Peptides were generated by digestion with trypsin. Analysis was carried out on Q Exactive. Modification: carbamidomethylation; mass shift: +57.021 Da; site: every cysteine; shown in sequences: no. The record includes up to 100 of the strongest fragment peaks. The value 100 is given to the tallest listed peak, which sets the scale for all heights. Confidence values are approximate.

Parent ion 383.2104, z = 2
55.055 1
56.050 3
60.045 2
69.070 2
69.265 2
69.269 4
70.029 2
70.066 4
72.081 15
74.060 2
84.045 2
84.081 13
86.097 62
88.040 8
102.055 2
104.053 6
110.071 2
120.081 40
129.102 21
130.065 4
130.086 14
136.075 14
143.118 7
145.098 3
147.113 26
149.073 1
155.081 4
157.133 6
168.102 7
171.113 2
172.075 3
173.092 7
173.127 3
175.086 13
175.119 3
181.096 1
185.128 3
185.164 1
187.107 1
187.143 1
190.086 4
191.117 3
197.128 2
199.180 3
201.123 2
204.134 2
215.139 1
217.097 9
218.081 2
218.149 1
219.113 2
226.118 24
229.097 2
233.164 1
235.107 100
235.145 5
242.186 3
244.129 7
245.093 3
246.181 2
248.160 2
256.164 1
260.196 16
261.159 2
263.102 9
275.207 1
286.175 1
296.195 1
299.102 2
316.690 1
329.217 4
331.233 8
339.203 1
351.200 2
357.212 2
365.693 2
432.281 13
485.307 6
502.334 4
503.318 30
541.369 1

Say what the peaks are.
imm(T) = 74.060, imm(K-NH3) = 84.081, imm(L/I) = 86.097, a1 = 88.040, imm(F) = 120.081, y1-H2O = 129.102, y1-NH3 = 130.086, AT-CO internal = 145.098, y1 = 147.113, AT-H2O internal = 155.081, AL-CO internal = 157.133, AT internal = 173.092, AL internal = 185.128, FA-CO internal = 191.117, FA internal = 219.113, ATA-H2O internal = 226.118, a2 = 235.107, y2-H2O = 242.186, ATA internal = 244.129, b2-H2O = 245.093, y2 = 260.196, b2 = 263.102, TAL internal = 286.175, y6-H2O 2+ = 316.690, y3 = 331.233, ATAL internal = 357.212, y4 = 432.281, y5-H2O = 485.307, y5 = 503.318

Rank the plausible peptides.
DFATALK - 99%

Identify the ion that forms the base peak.
The ion a2 accounts for m/z 235.107: the first 2 residues (DF), charge 1+, minus CO.

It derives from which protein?
Stress-induced-phosphoprotein 1 (stip1, Q5RKM3), residues 239 to 245.